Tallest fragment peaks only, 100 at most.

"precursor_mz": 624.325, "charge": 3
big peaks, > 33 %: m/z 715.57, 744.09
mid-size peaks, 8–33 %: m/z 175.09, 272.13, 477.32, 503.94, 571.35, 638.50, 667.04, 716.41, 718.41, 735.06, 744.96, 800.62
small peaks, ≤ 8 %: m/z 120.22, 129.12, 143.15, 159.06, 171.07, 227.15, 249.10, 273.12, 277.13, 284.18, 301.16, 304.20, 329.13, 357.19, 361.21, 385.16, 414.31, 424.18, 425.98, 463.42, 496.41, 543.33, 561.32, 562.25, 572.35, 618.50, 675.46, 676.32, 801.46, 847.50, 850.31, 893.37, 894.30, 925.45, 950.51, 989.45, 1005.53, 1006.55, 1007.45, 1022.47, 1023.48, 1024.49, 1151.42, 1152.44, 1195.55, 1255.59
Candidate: TGLLGPGPGDGCFTLPGRR 99%
Mods: none | Elemental formula: C81H131N25O24S | Backbone bonds with an ion: 9 of 18 | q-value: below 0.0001 | Organism: Mus musculus
Ion assignments: 175.09 [y_1]; 1006.55 [y_9]; 503.94 [y_9²⁺]; 561.32 [y_10²⁺]; 638.50 [y_12²⁺]; 667.04 [y_13²⁺]; 715.57 [y_14²⁺]; 477.32 [y_14³⁺]; 744.09 [y_15²⁺]; 800.62 [y_16²⁺]; 159.06 [b_2]; 272.13 [b_3]; 385.16 [b_4]; 735.06 [y_15-H2O²⁺]; 675.46 [b_8-H2O]; 847.50 [b_10-H2O]; 618.50 [precursor-H2O³⁺]; 120.22 [imm(F)]; 676.32 [b_8-H2O+i]

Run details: The biological source of the sample is Mus musculus. Conditions of this sample: strain: TX1072 female embryonic stem cell line or derived clone; material: embryonic stem cell nuclear extract; extract: anti-FLAG immunoprecipitation, on-bead digest. Peptides were generated by digestion with trypsin. Fragment spectra were generated by HCD and measured on Orbitrap Fusion. Fragment masses are of low resolution, good to about 0.5 m/z.